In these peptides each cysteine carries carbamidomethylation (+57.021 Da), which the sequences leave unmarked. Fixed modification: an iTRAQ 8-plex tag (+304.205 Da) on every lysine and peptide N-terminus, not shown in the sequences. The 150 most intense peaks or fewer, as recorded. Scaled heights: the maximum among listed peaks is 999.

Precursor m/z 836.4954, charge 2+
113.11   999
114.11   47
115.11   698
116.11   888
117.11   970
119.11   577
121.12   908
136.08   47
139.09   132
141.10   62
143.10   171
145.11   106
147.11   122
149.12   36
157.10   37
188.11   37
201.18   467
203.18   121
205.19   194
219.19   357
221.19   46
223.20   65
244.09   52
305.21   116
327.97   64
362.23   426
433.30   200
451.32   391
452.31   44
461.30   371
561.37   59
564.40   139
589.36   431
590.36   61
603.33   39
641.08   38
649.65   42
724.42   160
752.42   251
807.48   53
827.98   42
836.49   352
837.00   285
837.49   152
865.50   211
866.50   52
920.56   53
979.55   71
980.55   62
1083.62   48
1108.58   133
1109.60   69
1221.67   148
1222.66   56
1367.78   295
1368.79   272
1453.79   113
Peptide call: GVQYLNEIK
Chance of being right: 0.99
Alternatives: none in contention
Monoisotopic mass: 1670.9817 Da; Precursor error: -3.2 ppm; Intensity explained: 76%; Bond coverage: 8 of 8; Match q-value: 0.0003; Protein: Elongation factor 2 (Q8AY86); Position in protein: 14-22; Observed mass: 1670.976 Da; Residues whose order the peaks leave open: none
Peaks accounted for:
  113.11 tag reporter
  114.11 tag reporter
  115.11 tag reporter
  116.11 tag reporter
  117.11 tag reporter
  119.11 tag reporter
  121.12 tag reporter
  136.08 imm. Y
  244.09 internal NE
  305.21 intact tag
  362.23 b1+
  433.30 a2+
  451.32 y1+
  461.30 b2+
  561.37 a3+
  564.40 y2+
  589.36 b3+
  590.36 b3+ isotope
  724.42 a4+
  752.42 b4+
  807.48 y4+
  827.98 prec-NH3++
  836.49 prec++
  837.00 prec++ isotope
  837.49 prec++ 2nd isotope
  865.50 b5+
  866.50 b5+ isotope
  920.56 y5+
  979.55 b6+
  980.55 b6+ isotope
  1083.62 y6+
  1108.58 b7+
  1221.67 b8+

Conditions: Cleavage enzyme: trypsin. What were the spectra measured on? Q Exactive.